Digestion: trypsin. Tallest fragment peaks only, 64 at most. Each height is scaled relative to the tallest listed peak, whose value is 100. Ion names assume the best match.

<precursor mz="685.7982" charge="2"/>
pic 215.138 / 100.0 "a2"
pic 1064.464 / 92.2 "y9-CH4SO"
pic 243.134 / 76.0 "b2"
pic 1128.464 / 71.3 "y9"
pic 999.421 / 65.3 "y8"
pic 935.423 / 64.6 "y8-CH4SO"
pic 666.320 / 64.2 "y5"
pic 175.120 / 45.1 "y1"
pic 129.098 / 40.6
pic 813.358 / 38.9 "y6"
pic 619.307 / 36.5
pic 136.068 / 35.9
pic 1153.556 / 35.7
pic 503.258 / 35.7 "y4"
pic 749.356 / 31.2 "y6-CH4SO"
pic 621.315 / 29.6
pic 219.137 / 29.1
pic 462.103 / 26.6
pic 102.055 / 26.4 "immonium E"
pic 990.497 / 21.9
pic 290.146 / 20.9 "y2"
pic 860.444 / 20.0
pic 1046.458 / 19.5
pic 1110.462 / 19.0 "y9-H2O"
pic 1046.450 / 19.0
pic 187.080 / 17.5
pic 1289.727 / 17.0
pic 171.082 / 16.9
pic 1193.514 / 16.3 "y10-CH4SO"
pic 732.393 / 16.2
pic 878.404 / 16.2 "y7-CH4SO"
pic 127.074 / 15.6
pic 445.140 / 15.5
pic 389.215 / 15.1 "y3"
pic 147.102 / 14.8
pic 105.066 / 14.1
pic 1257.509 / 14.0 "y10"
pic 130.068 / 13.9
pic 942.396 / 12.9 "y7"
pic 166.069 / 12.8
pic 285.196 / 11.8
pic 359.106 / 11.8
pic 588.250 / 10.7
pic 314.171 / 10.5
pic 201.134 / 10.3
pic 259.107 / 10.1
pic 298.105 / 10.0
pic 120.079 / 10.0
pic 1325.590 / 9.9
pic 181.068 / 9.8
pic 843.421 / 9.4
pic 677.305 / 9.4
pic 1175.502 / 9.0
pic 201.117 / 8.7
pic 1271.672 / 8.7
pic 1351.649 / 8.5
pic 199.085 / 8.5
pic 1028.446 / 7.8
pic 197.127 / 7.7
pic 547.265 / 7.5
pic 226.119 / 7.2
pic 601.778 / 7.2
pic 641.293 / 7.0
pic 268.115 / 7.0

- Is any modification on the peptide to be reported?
  Yes. To report: oxidation on M6.

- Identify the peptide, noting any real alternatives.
  LEEGEM[Oxidation]YNVDR
Estimated probability: 0.99

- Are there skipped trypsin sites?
  Zero.

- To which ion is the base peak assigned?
  m/z 215.138 is due to a2, that is, the first 2 residues (LE), charge 1+, minus CO.